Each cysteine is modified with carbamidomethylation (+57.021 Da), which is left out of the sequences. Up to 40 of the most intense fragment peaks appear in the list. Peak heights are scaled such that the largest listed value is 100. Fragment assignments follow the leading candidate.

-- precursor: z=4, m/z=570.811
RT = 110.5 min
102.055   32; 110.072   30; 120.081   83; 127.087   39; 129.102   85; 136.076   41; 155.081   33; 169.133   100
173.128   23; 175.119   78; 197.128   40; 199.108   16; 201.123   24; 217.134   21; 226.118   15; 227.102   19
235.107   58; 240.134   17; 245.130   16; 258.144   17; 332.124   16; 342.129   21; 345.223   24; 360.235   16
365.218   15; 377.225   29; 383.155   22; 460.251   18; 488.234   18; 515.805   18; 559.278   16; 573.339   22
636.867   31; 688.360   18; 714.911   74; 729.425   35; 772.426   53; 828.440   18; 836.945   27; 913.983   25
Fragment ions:
175.119,y1 +R
515.805,y8^2
636.867,y10^2 +EL
714.911,y12^2 +GV
772.426,y13^2 +N[Deamidated]
836.945,y14^2 +E
913.983,y16^2 +GP
258.144,b3 +SGL
828.440,y14-NH3^2
240.134,b3-H2O
342.129,internal PEN[Deamidated]
102.055,E immonium
Proposed sequence: SGLPVGPEN[Deamidated]GVELSKEELIRR - 90%
PTMs: deamidation on N9
Molecular formula: C98H166N28O34
Taxon: Homo sapiens
Precursor neutral mass: 2279.215 Da
Residues whose order the peaks leave open: S1-L3, P4-V5, G6-P7, G10-V11, E12-L13, S14-R20

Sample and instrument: The sample was prepared from Homo sapiens. Conditions of this sample: material: peripheral blood mononuclear cells; treatment: inflammatory stimulation plus dexamethasone; extract: nuclear proteins; method: Q Exactive LC-MS/MS. Digestion: trypsin. Fragmentation type: HCD.